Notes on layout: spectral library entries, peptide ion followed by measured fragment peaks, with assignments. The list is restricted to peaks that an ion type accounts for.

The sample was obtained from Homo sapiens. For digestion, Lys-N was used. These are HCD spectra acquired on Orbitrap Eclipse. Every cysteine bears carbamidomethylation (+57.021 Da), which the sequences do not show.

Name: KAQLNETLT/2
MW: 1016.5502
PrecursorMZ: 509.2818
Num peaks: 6
120.0650 89 y1
441.2824 36 b4
463.2469 31 y4
684.3723 70 b6
767.4062 100 b7-H2O
785.4130 62 b7
ID confidence: 99%